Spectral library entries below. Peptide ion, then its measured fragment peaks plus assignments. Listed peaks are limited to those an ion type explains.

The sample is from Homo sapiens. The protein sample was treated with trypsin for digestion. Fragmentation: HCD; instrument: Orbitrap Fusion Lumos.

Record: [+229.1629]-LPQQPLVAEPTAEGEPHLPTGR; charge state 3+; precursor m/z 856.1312
110.072 6 (imm. H),
171.112 5 (int(VA)),
175.119 7 (y1),
183.149 18 (int(PL-CO)),
199.107 7 (int(PT)),
211.144 11 (int(PL)),
226.119 8 (int(PQ)),
230.169 27 (intact tag),
235.119 19 (int(PH)),
310.212 7 (int(PLV)),
315.261 8 (a1),
343.254 31 (b1),
354.175 11 (int(PQQ)),
381.249 6 (int(PLVA)),
389.222 6 (y7^2),
430.240 42 (y4),
543.323 12 (y5),
568.365 23 (b3),
585.251 6 (int(PTAEGE)),
681.349 10 (y13^2),
696.424 100 (b4),
777.437 43 (y7),
878.564 9 (a6),
906.558 24 (b6),
963.501 26 (y9),
1005.627 16 (b7),
1076.663 14 (b8),
1092.551 13 (y10),
1163.578 7 (y11),
1205.696 12 (b9),
1264.637 9 (y12),
1361.673 44 (y13),
1561.759 12 (y15)
Estimated probability: 99%

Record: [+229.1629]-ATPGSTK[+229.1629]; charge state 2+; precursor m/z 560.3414
230.170 92 (intact tag),
273.212 16 (a1),
301.207 45 (b1),
358.267 10 (y1-H2O),
359.718 5 (y5^2),
374.260 19 (a2),
376.276 29 (y1),
384.244 3 (b2-H2O),
402.255 52 (b2),
459.311 4 (y2-H2O),
477.324 10 (y2),
551.340 20 (precursor-H2O^2),
556.330 4 (b4),
564.350 5 (y3),
621.376 12 (y4),
643.362 7 (b5),
700.424 3 (y5-H2O),
718.430 100 (y5),
801.467 3 (y6-H2O),
819.477 29 (y6)
Estimated probability: 99%

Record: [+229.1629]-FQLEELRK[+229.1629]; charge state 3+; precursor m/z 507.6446
120.081 17 (imm. F),
230.170 99 (intact tag),
323.234 100 (y3^2),
349.243 5 (a1),
376.276 52 (y1),
377.238 16 (b1),
387.756 29 (y4^2),
505.297 49 (b2),
515.351 23 (y2-NH3),
572.848 17 (y7^2),
590.386 7 (a3),
600.375 10 (b3-H2O),
618.380 30 (b3),
719.423 9 (a4),
747.421 40 (b4),
757.476 13 (y4-NH3),
848.468 11 (a5),
876.464 47 (b5),
886.509 7 (y5-NH3),
989.549 9 (b6)
Estimated probability: 99%